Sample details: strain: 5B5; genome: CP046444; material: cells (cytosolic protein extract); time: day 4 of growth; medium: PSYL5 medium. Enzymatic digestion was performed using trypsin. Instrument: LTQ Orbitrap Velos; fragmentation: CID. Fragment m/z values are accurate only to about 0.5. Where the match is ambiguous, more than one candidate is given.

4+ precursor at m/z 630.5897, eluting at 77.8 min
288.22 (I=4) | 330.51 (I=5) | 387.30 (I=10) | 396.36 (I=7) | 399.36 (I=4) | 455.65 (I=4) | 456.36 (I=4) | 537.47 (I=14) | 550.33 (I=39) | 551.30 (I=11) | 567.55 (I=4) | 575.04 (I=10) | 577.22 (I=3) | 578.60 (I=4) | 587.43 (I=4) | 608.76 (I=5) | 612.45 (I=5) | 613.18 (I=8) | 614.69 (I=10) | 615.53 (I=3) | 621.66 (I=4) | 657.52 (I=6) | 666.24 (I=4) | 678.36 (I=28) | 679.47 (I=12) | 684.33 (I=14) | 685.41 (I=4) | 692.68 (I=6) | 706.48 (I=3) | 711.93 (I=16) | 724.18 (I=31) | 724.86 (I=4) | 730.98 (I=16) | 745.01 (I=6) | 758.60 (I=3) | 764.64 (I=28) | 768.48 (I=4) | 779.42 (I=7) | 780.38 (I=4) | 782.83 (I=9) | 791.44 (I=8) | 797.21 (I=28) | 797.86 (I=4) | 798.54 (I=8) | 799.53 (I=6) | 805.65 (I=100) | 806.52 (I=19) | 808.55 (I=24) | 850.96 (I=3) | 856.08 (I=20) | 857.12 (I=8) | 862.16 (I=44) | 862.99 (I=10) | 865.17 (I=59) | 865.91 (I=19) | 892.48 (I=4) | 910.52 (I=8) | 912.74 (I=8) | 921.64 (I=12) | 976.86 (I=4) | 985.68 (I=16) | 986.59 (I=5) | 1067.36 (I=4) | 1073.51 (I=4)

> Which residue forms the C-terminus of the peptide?
Residue: arginine (R).

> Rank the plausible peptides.
IDTPQEILYYQHGGILQYVLR
Assignment confidence: 99%

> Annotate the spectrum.
288.22 = y2, 387.30 = y3, 537.47 = y13(3+) or b9(2+), 550.33 = y4, 551.30 = y4 isotope, 575.04 = y14(3+), 678.36 = y5, 679.47 = y5 isotope, 684.33 = b6, 685.41 = b6 isotope, 724.18 = y12(2+), 730.98 = y18(3+), 764.64 = y19(3+), 779.42 = b7-H2O, 791.44 = y6, 805.65 = y13(2+), 808.55 = b14(2+), 856.08 = b15-H2O(2+), 862.16 = y14(2+), 865.17 = b15(2+), 892.48 = b8-H2O, 910.52 = b8, 921.64 = b16(2+), 985.68 = b17(2+), 1073.51 = b9